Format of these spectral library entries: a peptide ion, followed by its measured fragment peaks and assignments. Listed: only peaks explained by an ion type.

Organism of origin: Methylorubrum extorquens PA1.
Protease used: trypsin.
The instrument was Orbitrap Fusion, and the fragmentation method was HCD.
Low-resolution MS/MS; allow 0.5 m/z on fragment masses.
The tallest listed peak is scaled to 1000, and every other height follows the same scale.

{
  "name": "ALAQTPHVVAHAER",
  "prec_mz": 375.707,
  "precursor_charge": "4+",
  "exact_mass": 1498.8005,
  "masses": [110.23, 157.10, 175.16, 185.13, 341.76, 459.86, 477.25, 508.43, 512.33, 513.33, 583.34, 584.32, 682.40, 683.46, 781.51, 782.46],
  "heights": [170, 1000, 275, 182, 73, 713, 74, 417, 213, 94, 349, 137, 754, 340, 481, 266],
  "label": ["imm(H)", "y1-H2O or a2", "y1", "b2", "y6^2", "y8^2", "y13^3", "y9^2", "y4", "y4 isotope", "y5", "y5 isotope", "y6", "y6 isotope", "y7", "y7 isotope"]
}
Certainty: firm, 99%

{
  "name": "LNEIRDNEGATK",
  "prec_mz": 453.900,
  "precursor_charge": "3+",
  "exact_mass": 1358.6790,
  "masses": [147.14, 200.09, 211.15, 228.11, 248.11, 319.09, 340.16, 357.08, 376.16, 377.03, 445.85, 487.27, 502.37, 505.34, 557.98, 566.76, 619.36, 624.04],
  "heights": [158, 40, 101, 127, 187, 31, 41, 35, 137, 27, 183, 31, 477, 29, 121, 349, 57, 1000],
  "label": ["y1", "a2", "b2-NH3", "b2", "y2", "y3", "b3-NH3", "b3", "y4", "y4 isotope", "y8^2", "y5-H2O", "y9^2", "y5", "y10-H2O^2", "y10^2", "y6", "y11^2"]
}
Certainty: firm, 99%